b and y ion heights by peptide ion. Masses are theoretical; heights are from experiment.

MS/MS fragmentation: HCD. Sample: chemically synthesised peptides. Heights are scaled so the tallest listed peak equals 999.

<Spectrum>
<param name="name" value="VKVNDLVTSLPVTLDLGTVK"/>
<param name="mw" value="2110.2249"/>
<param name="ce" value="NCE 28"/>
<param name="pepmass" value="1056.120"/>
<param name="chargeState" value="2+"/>
<MZ>147.1128 228.1707 517.3344 556.3090 632.3614 669.3930 768.4614 846.4931 869.5091 956.5411 1042.6143 1069.6252 1155.6984 1242.7303 1343.7781 1442.8464 1594.9050</MZ>
<I>55 117 163 178 87 243 336 85 168 116 999 300 190 261 745 276 97</I>
<annotation>"y1" "b2" "y5" "b5" "y6" "b6" "b7" "y8" "b8" "b9" "y10" "b10" "y11" "y12" "y13" "y14" "b15"</annotation>
</Spectrum>

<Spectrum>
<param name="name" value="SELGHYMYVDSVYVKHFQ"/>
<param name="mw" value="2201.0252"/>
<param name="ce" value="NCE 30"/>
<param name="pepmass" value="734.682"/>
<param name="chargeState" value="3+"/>
<MZ>147.0764 217.0819 294.1448 329.6872 330.1660 411.2189 431.2037 460.7531 491.2104 504.2691 524.2463 540.7446 559.2987 561.7825 598.2581 611.3168 641.7740 658.3671 687.3097 692.8484 818.3502 821.4304 839.9003 908.4298 920.4988 936.9406 981.4135 993.4825 1007.5309 1028.4854 1080.4819 1122.5579 1195.5088 1221.6262 1282.5409 1381.6093 1384.6896</MZ>
<I>584 410 237 64 37 342 493 80 120 205 162 27 351 101 155 67 63 351 217 59 353 999 137 88 133 140 639 75 172 61 142 248 167 51 186 64 29</I>
<annotation>"y1" "b2" "y2" "y5++" "b3" "y6++" "y3" "y7++" "b8++" "y8++" "b5" "b9++" "y4" "y9++" "b10++" "y10++" "b11++" "y5" "b6" "y11++" "b7" "y6" "y13++" "y14++" "y7" "y15++" "b8" "y16++" "y8" "b17++" "b9" "y9" "b10" "y10" "b11" "b12" "y11"</annotation>
</Spectrum>

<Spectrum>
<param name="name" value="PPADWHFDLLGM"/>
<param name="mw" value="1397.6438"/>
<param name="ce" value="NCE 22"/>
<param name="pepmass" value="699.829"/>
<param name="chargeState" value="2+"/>
<MZ>150.0583 207.0798 266.1499 320.1638 381.1768 426.1954 433.2479 483.7089 540.2509 548.2748 567.2562 567.2579 596.7929 625.3036 651.3028 695.3433 704.3151 832.4022 851.3835 966.4105 1018.4815 1079.4945 1192.5786 1249.6000 1301.5983</MZ>
<I>31 52 7 91 43 6 28 120 771 30 12 12 999 588 77 27 61 21 46 48 38 121 41 17 20</I>
<annotation>"y1" "y2" "b3" "y3" "b4" "b7++" "y4" "b8++" "b9++" "y5" "b5" "y9++" "b10++" "b11++" "y11++" "y6" "b6" "y7" "b7" "b8" "y8" "b9" "b10" "b11" "y11"</annotation>
</Spectrum>

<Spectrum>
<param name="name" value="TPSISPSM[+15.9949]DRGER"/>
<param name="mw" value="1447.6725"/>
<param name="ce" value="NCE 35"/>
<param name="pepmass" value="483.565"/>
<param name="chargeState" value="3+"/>
<MZ>175.1190 181.0951 199.1077 259.1457 286.1397 361.1830 433.6929 482.2193 517.2841 525.7353 573.2664 582.2773 625.7933 674.3197</MZ>
<I>281 46 273 77 86 61 33 332 97 693 37 453 999 152</I>
<annotation>"y1" "y3++" "b2" "y4++" "b3" "y3" "y7++" "y8++" "y4" "y9++" "b11++" "y10++" "y11++" "y12++"</annotation>
</Spectrum>

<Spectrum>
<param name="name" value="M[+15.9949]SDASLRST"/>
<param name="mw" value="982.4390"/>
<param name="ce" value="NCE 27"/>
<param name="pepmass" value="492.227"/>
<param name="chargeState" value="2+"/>
<MZ>120.0655 207.0975 235.0747 350.1017 363.1987 476.2827 563.3148 634.3519 749.3788 836.4108</MZ>
<I>999 132 322 138 224 188 614 482 595 364</I>
<annotation>"y1" "y2" "b2" "b3" "y3" "y4" "y5" "y6" "y7" "y8"</annotation>
</Spectrum>

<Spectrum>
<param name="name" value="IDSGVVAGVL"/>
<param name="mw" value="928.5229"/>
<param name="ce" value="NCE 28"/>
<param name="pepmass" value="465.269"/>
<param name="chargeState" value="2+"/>
<MZ>132.1019 229.1183 231.1703 288.1918 359.2289 373.1718 458.2973 472.2402 571.3086 642.3457 699.3672 816.4462</MZ>
<I>999 72 137 33 50 43 32 171 160 37 431 23</I>
<annotation>"y1" "b2" "y2" "y3" "y4" "b4" "y5" "b5" "b6" "b7" "b8" "y9"</annotation>
</Spectrum>

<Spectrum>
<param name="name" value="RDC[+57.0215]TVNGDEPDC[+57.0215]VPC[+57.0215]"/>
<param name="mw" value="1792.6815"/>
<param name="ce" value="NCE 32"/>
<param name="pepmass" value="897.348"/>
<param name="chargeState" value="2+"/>
<MZ>179.0485 272.1353 276.1013 375.1697 533.2137 632.2820 746.3250 918.3734 1047.4160 1259.4957 1419.5264 1518.5947</MZ>
<I>261 26 999 25 16 51 35 141 227 101 91 125</I>
<annotation>"y1" "b2" "y2" "y3" "b4" "b5" "b6" "b8" "b9" "b11" "b12" "b13"</annotation>
</Spectrum>

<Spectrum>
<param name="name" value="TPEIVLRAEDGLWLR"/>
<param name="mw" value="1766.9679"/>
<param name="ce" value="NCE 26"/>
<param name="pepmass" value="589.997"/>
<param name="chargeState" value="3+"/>
<MZ>175.1190 199.1077 288.2030 328.1503 405.2476 440.7662 441.2344 474.2823 505.2875 540.3028 558.3015 562.8010 614.8435 644.3879 647.8537 664.3777 720.9197 759.4148 785.4410 797.4354 833.9674 888.4574 959.4945 1181.6161</MZ>
<I>50 302 21 200 51 21 112 106 50 43 172 73 308 140 20 776 695 66 999 12 273 10 26 10</I>
<annotation>"y1" "b2" "y2" "b3" "b7++" "b8++" "b4" "y3" "b9++" "b5" "y9++" "b10++" "y10++" "y5" "b12++" "y11++" "y12++" "y6" "y13++" "b14++" "y14++" "y7" "y8" "b11"</annotation>
</Spectrum>

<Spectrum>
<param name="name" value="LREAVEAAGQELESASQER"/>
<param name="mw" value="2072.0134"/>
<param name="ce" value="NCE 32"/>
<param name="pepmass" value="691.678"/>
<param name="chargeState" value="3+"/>
<MZ>175.1190 260.1297 270.1924 285.1739 295.6483 304.1616 349.6952 385.2138 399.2350 420.7323 432.2201 449.2431 460.2276 470.2722 513.2723 519.2521 569.3406 577.7936 588.7782 590.2892 617.2889 634.3357 677.3213 698.3832 698.8570 769.4203 806.3639 840.4574 885.4368 897.4789 902.4214 919.4479 1025.5375 1048.4906 1154.5801 1176.5491 1233.5706 1267.6641 1304.6077 1396.7067</MZ>
<I>122 5 28 4 7 100 26 142 21 123 110 67 11 54 94 445 145 248 6 351 4 19 999 312 7 448 906 472 7 271 21 474 194 254 296 22 58 30 8 11</I>
<annotation>"y1" "y4++" "b2" "b5++" "y5++" "y2" "b6++" "b7++" "b3" "b8++" "y3" "b9++" "y8++" "b4" "b10++" "y4" "b5" "b11++" "y10++" "y5" "y11++" "b12++" "y6" "b6" "b13++" "b7" "y7" "b8" "b17++" "b9" "y17++" "y8" "b10" "y9" "b11" "y10" "y11" "b12" "y12" "b13"</annotation>
</Spectrum>

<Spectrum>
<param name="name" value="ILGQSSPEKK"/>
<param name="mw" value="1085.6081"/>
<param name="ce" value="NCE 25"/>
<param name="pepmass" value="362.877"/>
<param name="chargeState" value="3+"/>
<MZ>138.1075 147.1128 227.1754 251.1552 275.2078 284.1969 294.6712 338.1872 402.2165 404.2504 412.2554 430.7273 470.7585 487.2693 499.2875 501.3031 586.3195 588.3351 675.3672 803.4258 860.4472</MZ>
<I>19 105 202 106 295 13 18 29 107 30 19 999 2 807 18 425 1 142 470 30 104</I>
<annotation>"y2++" "y1" "b2" "y4++" "y2" "b3" "y5++" "y6++" "y7++" "y3" "b4" "y8++" "b9++" "y9++" "b5" "y4" "b6" "y5" "y6" "y7" "y8"</annotation>
</Spectrum>